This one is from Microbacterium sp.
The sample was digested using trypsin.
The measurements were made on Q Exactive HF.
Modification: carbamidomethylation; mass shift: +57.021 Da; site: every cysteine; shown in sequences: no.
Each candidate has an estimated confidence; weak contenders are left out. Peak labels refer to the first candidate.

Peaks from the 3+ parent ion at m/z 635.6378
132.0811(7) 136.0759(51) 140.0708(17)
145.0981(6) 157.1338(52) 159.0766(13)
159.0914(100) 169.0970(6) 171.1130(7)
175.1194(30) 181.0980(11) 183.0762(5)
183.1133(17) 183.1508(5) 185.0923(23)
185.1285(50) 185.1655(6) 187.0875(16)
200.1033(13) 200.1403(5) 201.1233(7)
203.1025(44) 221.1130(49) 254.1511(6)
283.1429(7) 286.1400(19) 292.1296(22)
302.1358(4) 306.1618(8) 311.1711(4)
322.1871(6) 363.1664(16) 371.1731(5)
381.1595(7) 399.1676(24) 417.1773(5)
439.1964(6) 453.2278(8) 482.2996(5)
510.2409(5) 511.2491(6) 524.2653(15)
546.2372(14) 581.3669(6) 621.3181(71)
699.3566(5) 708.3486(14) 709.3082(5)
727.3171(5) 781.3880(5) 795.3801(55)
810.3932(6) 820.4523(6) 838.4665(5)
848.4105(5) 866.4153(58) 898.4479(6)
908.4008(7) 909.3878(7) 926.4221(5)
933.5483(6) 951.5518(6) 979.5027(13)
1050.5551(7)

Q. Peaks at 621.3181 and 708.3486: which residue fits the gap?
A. It works out to 87.0305, which fits serine (S) (residue mass 87.0320).

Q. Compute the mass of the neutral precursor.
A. 1903.892 Da = 3 × (m/z − 1.00728).

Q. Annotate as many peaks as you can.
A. 175.1194 is y1, 322.1871 is y2, 453.2278 is y3, 524.2653 is y4, 621.3181 is y5, 708.3486 is y6, 795.3801 is y7, 866.4153 is y8, 979.5027 is y9, 417.1773 is b3, 727.3171 is b5, 848.4105 is y8-H2O, 399.1676 is b3-H2O, 546.2372 is b4-H2O, 908.4008 is b7-H2O, 909.3878 is b7-NH3, 203.1025 is a2, 157.1338 is AI-CO internal, 159.0766 is AS internal, 169.0970 is PA internal, 185.0923 is SP internal, 185.1285 is AI internal, 200.1033 is QA internal, 292.1296 is YQ internal, 363.1664 is YQA internal, 439.1964 is FYQ internal, 136.0759 is Y immonium, 159.0914 is W immonium

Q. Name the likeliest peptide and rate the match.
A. ETWFYQAIASSPAMFR [99%]

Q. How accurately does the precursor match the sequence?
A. The computed m/z is 635.6382; the error is therefore -0.6 ppm.

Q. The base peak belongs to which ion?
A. The annotation at m/z 159.0914 is W immonium, which stands for the immonium ion of tryptophan.

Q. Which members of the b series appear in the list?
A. b3 and b5.